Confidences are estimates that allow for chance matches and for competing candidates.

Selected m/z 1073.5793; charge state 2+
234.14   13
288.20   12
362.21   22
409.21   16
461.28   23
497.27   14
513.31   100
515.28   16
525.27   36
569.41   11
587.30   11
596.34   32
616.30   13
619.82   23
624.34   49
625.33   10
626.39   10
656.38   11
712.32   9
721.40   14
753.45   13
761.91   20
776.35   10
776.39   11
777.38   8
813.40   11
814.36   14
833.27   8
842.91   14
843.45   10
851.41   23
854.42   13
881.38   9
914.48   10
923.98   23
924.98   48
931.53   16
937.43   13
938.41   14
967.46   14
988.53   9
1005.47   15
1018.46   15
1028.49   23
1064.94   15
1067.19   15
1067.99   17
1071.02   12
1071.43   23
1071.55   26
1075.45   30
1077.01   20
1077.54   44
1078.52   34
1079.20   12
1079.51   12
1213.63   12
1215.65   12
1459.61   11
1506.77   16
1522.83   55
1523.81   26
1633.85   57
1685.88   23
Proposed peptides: {"VYVVYPVIDQSEQLPQLR": "high"}
Modified residues: none | Theoretical neutral mass: 2145.1470 Da | Matched intensity: 36% | Precursor neutral mass: 2145.144 Da | Order taken from the database: V1-V3, V7-I8, D9-L14, P15-Q16, L17-R18
Matched peaks:
- 288.20: y2+
- 362.21: b3+
- 461.28: b4+
- 513.31: y4+
- 525.27: int. YVVY
- 596.34: a5+
- 624.34: b5+
- 721.40: b6+
- 761.91: y13++
- 843.45: y14++
- 1213.63: y10+
- 1522.83: y13+
- 1633.85: b14+
- 1685.88: y14+

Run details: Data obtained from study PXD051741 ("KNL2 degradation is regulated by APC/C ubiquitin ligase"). The analysed material came from Arabidopsis thaliana. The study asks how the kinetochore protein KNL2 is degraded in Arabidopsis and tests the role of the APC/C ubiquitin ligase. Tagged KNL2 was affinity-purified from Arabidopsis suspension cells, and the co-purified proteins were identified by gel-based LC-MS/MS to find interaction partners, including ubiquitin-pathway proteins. The protein sample was treated with trypsin for digestion. The mass spectrometer was maXis.